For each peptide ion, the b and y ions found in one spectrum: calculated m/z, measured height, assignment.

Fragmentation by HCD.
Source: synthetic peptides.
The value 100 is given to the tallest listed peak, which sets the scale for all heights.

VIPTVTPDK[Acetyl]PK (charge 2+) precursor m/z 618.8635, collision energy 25
213.160, 4 b2+
512.787, 100 y9++
626.351, 6 y5+
727.398, 6 y6+
826.467, 5 y7+
927.515, 2 y8+
1024.567, 11 y9+

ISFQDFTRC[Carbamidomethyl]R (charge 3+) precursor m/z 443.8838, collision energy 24
201.123, 5 b2+
370.187, 4 y5++
427.701, 2 y6++
491.730, 6 y7++
565.264, 46 y8++
608.780, 100 y9++

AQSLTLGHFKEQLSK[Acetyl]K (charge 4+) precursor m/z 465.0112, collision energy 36
147.113, 42 y1+
200.103, 46 b2+
287.135, 5 b3+
317.218, 58 y2+
396.224, 21 y9+++
404.250, 80 y3+
415.231, 13 y10+++
451.769, 9 y7++
452.926, 4 y11+++
486.609, 12 y12+++
517.334, 37 y4+
525.303, 24 y8++
593.833, 45 y9++
614.351, 4 b6+
622.343, 100 y10++
645.393, 19 y5+
678.885, 44 y11++
729.409, 80 y12++
774.436, 39 y6+
785.951, 4 y13++
902.531, 54 y7+
1049.599, 56 y8+
1243.679, 12 y10+

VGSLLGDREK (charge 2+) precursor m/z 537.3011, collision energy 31
147.113, 4 y1+
157.097, 12 b2+
244.129, 28 b3+
357.213, 11 b4+
359.198, 10 y6++
415.740, 10 y7++
432.257, 15 y3+
459.256, 22 y8++
470.297, 3 b5+
487.767, 39 y9++
547.283, 6 y4+
604.305, 100 y5+
642.346, 1 b7+
717.389, 78 y6+
798.447, 2 b8+
830.473, 17 y7+
917.505, 16 y8+
927.489, 4 b9+
974.527, 26 y9+

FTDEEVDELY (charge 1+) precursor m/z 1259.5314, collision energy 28
182.081, 3 y1+
249.123, 13 b2+
295.165, 6 y2+
364.150, 22 b3+
493.193, 52 b4+
539.235, 1 y4+
622.235, 100 b5+
638.303, 3 y5+
721.304, 61 b6+
836.331, 60 b7+
965.373, 58 b8+
1078.458, 23 b9+

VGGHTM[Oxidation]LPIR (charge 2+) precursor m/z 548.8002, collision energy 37
157.097, 18 b2+
175.119, 100 y1+
214.119, 7 b3+
288.203, 7 y2+
351.178, 43 b4+
385.256, 92 y3+
442.245, 45 y7++
452.225, 15 b5+
461.744, 35 b9++
470.755, 17 y8++
498.340, 33 y4+
499.266, 68 y9++
599.261, 8 b6+
645.375, 40 y5+
712.345, 13 b7+
746.423, 95 y6+
997.525, 13 y9+

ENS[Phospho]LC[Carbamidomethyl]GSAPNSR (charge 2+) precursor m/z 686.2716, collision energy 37
175.119, 13 y1+
244.093, 4 b2+
262.151, 5 y2+
473.247, 60 y4+
544.284, 30 y5+
631.316, 21 y6+
688.337, 97 y7+
848.368, 100 y8+
961.452, 10 y9+

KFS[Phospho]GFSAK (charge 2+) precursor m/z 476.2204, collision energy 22
147.113, 100 y1+
218.150, 26 y2+
276.171, 45 b2+
305.182, 34 y3+
443.169, 19 b3+
509.272, 83 y5+
647.259, 15 b5+
676.270, 62 y6+
734.291, 13 b6+
805.328, 53 b7+
823.339, 77 y7+

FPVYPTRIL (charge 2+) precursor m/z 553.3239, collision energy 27
132.102, 1 y1+
245.128, 31 b2+
300.197, 5 y5++
344.197, 22 b3+
381.729, 5 y6++
431.235, 3 b7++
479.790, 75 y8++
487.777, 2 b8++
502.335, 2 y4+
507.260, 15 b4+
599.388, 100 y5+
762.451, 86 y6+
861.519, 54 y7+
958.572, 9 y8+

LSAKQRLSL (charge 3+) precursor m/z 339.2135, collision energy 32
132.102, 15 y1+
201.123, 8 b2+
219.134, 13 y2+
342.711, 9 b6++
372.740, 24 y6++
399.253, 2 b7++
408.259, 11 y7++
442.769, 2 b8++
451.775, 14 y8++
488.319, 22 y4+
616.378, 100 y5+
684.415, 7 b6+
744.473, 53 y6+
815.510, 5 y7+

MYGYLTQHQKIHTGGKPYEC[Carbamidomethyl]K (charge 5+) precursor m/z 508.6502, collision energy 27
147.113, 4 y1+
295.111, 20 b2+
307.143, 14 y2+
348.655, 21 y5++
352.133, 6 b3+
392.854, 5 y10+++
430.548, 2 y11+++
436.186, 2 y3+
469.724, 4 y8++
473.247, 2 y12+++
515.933, 4 y13+++
520.247, 14 y9++
561.619, 24 y14+++
588.777, 11 y10++
599.249, 4 y4+
604.305, 11 y15+++
637.988, 70 y16+++
645.319, 5 y11++
647.665, 2 b17+++
675.683, 100 y17+++
696.302, 21 y5+
702.019, 2 b18+++
709.366, 4 y12++
730.037, 36 y18+++
749.044, 73 y19+++
773.396, 2 y13++
803.399, 2 y20+++
841.925, 7 y14++
938.440, 2 y8+
956.478, 4 y16++
1039.488, 2 y9+

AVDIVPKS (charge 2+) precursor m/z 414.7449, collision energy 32
171.113, 23 b2+
234.145, 12 y2+
286.140, 16 b3+
331.198, 100 y3+
399.224, 2 b4+
430.266, 14 y4+
543.350, 4 y5+
658.377, 16 y6+
757.445, 1 y7+

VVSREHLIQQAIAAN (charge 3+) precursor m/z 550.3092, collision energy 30
133.061, 50 y1+
204.098, 14 y2+
275.135, 3 y3+
388.219, 1 y4+
411.235, 3 b7++
467.777, 2 b8++
531.806, 14 b9++
587.315, 2 y6+
595.836, 50 b10++
631.354, 100 b11++
687.896, 23 b12++
708.379, 3 b6+
723.415, 19 b13++
758.933, 3 b14++
821.463, 3 b7+
934.547, 7 b8+
1062.605, 3 b9+

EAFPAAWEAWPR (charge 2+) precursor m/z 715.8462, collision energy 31
175.119, 3 y1+
201.087, 35 b2+
272.172, 20 y2+
348.155, 4 b3+
458.251, 10 y3+
529.288, 19 y4+
542.272, 43 y9++
587.282, 2 b6+
615.806, 9 y10++
658.331, 25 y5+
844.410, 41 y6+
915.447, 42 y7+
986.484, 34 y8+
1083.537, 100 y9+
1230.605, 4 y10+